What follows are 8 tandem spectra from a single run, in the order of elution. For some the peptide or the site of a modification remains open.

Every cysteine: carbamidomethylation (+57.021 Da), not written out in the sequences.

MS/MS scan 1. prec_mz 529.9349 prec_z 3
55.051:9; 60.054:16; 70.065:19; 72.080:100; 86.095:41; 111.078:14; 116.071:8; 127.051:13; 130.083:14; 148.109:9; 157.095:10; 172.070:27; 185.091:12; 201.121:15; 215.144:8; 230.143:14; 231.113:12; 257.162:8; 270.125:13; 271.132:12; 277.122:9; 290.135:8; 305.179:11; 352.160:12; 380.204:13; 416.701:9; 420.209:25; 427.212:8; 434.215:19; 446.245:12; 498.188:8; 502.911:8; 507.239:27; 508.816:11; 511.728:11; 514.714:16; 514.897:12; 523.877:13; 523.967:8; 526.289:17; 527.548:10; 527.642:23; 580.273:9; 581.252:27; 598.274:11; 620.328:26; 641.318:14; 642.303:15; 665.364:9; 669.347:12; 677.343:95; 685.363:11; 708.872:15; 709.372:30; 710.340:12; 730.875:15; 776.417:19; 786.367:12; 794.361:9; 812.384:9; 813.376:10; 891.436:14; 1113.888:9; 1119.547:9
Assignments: 305.179 y3, 420.209 y4, 507.239 y5, 620.328 y6, 677.343 y7, 776.417 y8, 891.436 y9, 1119.547 y11, 708.872 y14^2+, 172.070 b2, 598.274 b6, 812.384 b8, 116.071 y2-17^2+, 380.204 y8-17^2+, 352.160 b4-18, 580.273 b6-18, 581.252 b6-17, 794.361 b8-18, 157.095 VG internal, 201.121 TV internal, 70.065 P immonium, 72.080 V immonium, 86.095 L/I immonium
First choice: GNPTVEVDVGLSN(+0.98)GTK [0.98]
Elemental formula: C66H110N18O27
Calculated monoisotopic mass: 1586.7788 Da
Neutral mass: 1586.783 Da

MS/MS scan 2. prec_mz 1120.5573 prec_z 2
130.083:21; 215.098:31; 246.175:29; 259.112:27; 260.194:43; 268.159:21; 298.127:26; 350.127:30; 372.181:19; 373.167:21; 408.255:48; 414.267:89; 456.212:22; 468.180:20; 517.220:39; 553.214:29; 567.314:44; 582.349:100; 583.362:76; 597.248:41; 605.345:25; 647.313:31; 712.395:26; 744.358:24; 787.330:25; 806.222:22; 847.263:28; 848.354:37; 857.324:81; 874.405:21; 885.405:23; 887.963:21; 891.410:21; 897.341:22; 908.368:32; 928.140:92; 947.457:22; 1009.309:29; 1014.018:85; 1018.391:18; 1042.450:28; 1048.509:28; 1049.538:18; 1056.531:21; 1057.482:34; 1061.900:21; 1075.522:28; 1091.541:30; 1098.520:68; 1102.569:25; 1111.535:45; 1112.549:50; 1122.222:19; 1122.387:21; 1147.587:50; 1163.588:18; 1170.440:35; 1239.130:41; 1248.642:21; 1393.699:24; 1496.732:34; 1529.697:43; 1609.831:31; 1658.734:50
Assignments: 260.194 y2, 414.267 y4, 582.349 y6, 1048.509 y10, 1147.587 y11, 1248.642 y12, 1496.732 y14, 1609.831 y15, 215.098 b2, 517.220 b5, 891.410 b8, 1529.697 b14, 1658.734 b15, 130.083 y1-17, 1111.535 precursor-18^2+
First choice: VDTNSNLFTTVTVDEPAPGLK, carrying a sodium ion in place of a proton (+21.982 Da) at an undetermined site [0.90]
Neutral mass: 2239.100 Da

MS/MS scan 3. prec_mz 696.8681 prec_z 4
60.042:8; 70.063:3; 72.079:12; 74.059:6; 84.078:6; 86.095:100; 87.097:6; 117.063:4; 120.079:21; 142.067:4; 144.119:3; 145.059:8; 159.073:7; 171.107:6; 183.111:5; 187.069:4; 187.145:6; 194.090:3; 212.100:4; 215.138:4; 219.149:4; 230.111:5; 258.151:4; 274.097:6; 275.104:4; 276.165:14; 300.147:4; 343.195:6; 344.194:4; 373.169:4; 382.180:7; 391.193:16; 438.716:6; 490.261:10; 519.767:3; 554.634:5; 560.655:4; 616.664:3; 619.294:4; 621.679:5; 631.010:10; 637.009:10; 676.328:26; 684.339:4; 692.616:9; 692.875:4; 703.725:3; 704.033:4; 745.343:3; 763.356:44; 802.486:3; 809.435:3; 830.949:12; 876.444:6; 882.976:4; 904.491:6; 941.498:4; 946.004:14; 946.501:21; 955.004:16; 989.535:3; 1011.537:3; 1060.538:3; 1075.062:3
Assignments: none made
First choice: no peptide assigned
Neutral mass: 2783.443 Da

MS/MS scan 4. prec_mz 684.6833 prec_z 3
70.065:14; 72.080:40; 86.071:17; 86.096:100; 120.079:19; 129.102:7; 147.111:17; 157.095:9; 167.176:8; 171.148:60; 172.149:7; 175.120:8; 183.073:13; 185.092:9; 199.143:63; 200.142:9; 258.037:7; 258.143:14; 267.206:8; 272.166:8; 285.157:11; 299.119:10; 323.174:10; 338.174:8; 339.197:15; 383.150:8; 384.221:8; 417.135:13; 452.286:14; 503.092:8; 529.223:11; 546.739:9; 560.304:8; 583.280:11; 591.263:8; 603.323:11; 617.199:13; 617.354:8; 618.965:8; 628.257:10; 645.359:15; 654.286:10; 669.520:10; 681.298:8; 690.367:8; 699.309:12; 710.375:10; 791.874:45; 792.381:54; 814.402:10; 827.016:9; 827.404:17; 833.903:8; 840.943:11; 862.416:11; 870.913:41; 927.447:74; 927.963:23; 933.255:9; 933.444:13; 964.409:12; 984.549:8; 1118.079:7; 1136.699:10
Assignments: 147.111 y1, 645.359 y6, 560.304 y10^2+, 791.874 y15^2+, 827.404 y16^2+, 870.913 y17^2+, 927.447 y18^2+, 199.143 b2, 862.416 b9, 129.102 y1-18, 258.143 y2-18, 452.286 b5-18, 171.148 a2, 157.095 VG internal, 185.092 PS internal, 70.065 P immonium, 72.080 V immonium, 86.096 L/I immonium, 120.079 F immonium, 792.381 y15^2+ isotope
First choice: VVISAPSADAPMFVVGVNEK with a sodium ion in place of a proton (+21.982 Da) (unlocalised) [0.40]
Neutral mass: 2051.028 Da

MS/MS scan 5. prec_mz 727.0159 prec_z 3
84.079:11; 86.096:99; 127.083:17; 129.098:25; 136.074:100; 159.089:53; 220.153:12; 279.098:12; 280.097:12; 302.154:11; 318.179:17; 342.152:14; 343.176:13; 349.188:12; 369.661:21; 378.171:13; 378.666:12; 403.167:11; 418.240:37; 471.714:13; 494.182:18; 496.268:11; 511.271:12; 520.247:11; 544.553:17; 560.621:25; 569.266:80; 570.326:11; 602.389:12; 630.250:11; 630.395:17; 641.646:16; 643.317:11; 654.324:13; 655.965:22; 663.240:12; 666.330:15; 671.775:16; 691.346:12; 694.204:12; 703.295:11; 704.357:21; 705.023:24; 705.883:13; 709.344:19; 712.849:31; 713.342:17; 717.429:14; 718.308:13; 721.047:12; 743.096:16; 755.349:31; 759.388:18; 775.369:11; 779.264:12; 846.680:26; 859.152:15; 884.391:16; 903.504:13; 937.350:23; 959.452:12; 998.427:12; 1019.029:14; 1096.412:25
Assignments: 349.188 y3, 569.266 y5, 755.349 y6, 378.171 y6^2+, 884.391 y7, 998.427 y8, 418.240 b3, 630.395 b5, 717.429 b6, 903.504 b7, 712.849 b11^2+, 959.452 b15^2+, 369.661 y6-17^2+, 1096.412 y9-17, 630.250 y10-17^2+, 279.098 YD internal, 84.079 K-17 immonium, 86.096 L/I immonium, 136.074 Y immonium, 159.089 W immonium
First choice: (+43.01)-FVKLVSWYDNEWGYSSR [0.50]; or FVK(+43.01)LVSWYDNEWGYSSR [0.30]
Same sequence; the site is what is uncertain.
Neutral mass: 2178.026 Da

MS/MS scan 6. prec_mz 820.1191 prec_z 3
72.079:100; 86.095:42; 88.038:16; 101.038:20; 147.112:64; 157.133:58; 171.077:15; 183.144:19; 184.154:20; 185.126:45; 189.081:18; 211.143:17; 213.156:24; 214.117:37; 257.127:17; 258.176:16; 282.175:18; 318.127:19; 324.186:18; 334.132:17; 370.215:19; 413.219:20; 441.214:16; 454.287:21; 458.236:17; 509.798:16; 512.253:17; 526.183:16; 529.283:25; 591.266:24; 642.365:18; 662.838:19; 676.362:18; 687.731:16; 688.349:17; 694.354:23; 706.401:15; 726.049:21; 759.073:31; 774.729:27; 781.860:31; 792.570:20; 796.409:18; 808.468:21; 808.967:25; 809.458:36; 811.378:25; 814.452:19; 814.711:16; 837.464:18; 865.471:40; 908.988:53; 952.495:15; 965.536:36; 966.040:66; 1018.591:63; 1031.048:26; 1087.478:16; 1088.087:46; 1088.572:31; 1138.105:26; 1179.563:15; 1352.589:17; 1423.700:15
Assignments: 147.112 y1, 808.468 y7, 1018.591 y9, 509.798 y9^2+, 865.471 y16^2+, 908.988 y17^2+, 965.536 y18^2+, 1031.048 y19^2+, 1088.087 y20^2+, 185.126 b2, 529.283 b5, 642.365 b6, 512.253 b5-17, 1423.700 b14-17, 157.133 a2, 814.452 precursor-17^3+, 211.143 PI internal, 214.117 VN internal, 72.079 V immonium, 86.095 L/I immonium, 966.040 y18^2+ isotope
First choice: ALVNMISNPVNSTVPIASEVFKK [0.90]
Elemental formula: C110H184N28O33S
Calculated monoisotopic mass: 2457.3301 Da
Neutral mass: 2457.335 Da
Specificity: one end was not made by the enzyme

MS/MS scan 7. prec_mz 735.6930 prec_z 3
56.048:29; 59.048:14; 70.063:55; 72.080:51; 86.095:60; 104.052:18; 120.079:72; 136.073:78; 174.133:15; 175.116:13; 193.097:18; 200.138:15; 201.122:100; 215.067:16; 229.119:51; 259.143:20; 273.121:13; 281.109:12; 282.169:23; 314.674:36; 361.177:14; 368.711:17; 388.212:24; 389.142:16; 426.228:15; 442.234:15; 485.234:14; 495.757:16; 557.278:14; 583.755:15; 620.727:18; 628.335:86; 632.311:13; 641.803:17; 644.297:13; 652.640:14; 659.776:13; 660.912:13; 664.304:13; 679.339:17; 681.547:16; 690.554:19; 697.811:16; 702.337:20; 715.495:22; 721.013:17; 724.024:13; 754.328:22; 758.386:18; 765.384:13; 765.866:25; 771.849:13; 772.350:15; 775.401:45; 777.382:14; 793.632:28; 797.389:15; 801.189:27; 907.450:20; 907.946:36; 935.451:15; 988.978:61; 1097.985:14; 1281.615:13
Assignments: none made
First choice: no peptide assigned
Neutral mass: 2204.057 Da

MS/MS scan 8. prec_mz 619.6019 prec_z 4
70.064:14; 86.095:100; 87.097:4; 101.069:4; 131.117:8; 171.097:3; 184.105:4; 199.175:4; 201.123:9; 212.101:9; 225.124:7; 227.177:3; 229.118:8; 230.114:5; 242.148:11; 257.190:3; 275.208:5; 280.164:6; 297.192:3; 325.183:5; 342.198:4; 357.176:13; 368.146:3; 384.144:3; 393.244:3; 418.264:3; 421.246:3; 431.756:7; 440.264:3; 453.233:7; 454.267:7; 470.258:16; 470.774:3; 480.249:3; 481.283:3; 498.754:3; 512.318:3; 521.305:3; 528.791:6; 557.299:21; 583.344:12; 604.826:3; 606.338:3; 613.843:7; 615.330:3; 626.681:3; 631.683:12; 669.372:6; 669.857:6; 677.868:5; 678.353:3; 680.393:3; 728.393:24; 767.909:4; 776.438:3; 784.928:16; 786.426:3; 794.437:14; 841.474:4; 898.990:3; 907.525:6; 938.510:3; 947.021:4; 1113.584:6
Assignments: none made
First choice: not identified
Neutral mass: 2474.378 Da

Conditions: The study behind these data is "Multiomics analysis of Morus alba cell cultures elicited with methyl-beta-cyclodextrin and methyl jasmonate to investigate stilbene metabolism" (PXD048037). Sample source (organism): Morus alba. Sample conditions: material: suspension culture cells; extract: total protein, phenol extraction, tryptic digest. Enzyme: trypsin. Instrument: 6550 iFunnel Q-TOF LC/MS, CID.